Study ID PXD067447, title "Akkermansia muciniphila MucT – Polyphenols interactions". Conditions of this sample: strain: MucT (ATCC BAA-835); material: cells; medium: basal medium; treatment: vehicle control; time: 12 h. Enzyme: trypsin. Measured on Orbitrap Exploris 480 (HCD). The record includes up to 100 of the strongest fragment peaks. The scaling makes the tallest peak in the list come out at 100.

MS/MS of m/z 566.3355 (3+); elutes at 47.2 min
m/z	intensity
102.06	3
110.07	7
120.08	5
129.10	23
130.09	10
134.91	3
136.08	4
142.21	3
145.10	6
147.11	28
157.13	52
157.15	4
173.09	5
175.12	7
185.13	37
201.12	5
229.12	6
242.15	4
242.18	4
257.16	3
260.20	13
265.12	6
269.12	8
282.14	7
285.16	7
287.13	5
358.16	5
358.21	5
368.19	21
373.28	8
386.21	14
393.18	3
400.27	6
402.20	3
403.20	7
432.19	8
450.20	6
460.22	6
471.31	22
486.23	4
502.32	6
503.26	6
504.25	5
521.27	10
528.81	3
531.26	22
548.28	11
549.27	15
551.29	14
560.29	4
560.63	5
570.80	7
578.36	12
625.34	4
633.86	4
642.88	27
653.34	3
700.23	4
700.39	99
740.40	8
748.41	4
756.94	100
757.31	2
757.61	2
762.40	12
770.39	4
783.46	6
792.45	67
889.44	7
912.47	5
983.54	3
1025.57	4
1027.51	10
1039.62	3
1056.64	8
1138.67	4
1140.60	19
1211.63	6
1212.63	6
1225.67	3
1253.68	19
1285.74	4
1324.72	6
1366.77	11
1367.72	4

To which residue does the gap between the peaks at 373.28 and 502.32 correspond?
Observed difference: 129.04. Matching residue: glutamate (E). Residue mass: 129.04.

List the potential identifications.
LAIDEVDARIVELLK
Chance of being right: 99%
Lower-ranked matches: none in contention

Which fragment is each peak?
147.11 y(1), 260.20 y(2), 373.28 y(3), 502.32 y(4), 471.31 y(8)(2+), 1056.64 y(9), 578.36 y(10)(2+), 642.88 y(11)(2+), 700.39 y(12)(2+), 756.94 y(13)(2+), 792.45 y(14)(2+), 185.13 b(2), 129.10 y(1)-H2O, 130.09 y(1)-NH3, 242.18 y(2)-H2O, 1039.62 y(9)-NH3, 157.13 a(2), 201.12 ID-CO internal, 229.12 ID internal, 358.16 IDE internal, 102.06 immonium E

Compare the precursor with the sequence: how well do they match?
The m/z should be 566.3330 in theory, so the error is +4.5 ppm.

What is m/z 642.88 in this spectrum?
The peak at m/z 642.88 is y(11)(2+): the last 11 residues (EVDARIVELLK), charge 2+.